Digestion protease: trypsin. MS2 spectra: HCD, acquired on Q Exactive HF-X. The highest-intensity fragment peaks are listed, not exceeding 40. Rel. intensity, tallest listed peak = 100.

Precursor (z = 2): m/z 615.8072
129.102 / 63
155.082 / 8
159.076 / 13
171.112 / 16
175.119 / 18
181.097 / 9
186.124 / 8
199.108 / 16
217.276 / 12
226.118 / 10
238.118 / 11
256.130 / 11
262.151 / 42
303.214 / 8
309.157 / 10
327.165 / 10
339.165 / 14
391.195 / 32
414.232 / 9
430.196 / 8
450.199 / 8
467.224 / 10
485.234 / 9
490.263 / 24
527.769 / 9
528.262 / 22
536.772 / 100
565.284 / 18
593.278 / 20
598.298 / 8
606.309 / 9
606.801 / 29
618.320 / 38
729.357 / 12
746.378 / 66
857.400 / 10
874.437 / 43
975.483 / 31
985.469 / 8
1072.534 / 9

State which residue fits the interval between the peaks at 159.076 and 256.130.
Taking the difference yields 97.054, in agreement with proline (P), residue mass 97.053.

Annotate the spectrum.
| m/z | ion |
|---|---|
| 536.772 | y9++ |
| 746.378 | y6 |
| 874.437 | y7 |
| 262.151 | y2 |
| 618.320 | y5 |
| 391.195 | y3 |
| 975.483 | y8 |
| 606.801 | parent-H2O++ |
| 490.263 | y4 |
| 528.262 | y9-NH3++ |
| 565.284 | y10++ |
| 175.119 | y1 |
| 171.112 | internal PT-CO |
| 199.108 | internal PT |
| 339.165 | b4-H2O |
| 159.076 | b2 |
| 729.357 | y6-NH3 |
| 256.130 | b3 |
| 238.118 | b3-H2O |
| 309.157 | internal PTQ-H2O |
| 467.224 | b5-H2O |
| 327.165 | internal PTQ |
| 527.769 | y9-H2O++ |
| 485.234 | b5 |
| 181.097 | internal PT-H2O |
| 1072.534 | y9 |
| 155.082 | internal GP |

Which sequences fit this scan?
1) TGPTQQQVESR | high, 99%

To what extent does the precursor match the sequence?
With a calculated m/z of 615.8073, the error comes to -0.1 ppm.

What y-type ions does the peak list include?
y1, y2, y3, y4, y5, y6, y7, y8, y9 and y10.

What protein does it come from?
MAPK regulated corepressor interacting protein 2 (Mcrip2, Q9CQB2), residues 17 to 27.

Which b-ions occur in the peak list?
b2, b3 and b5.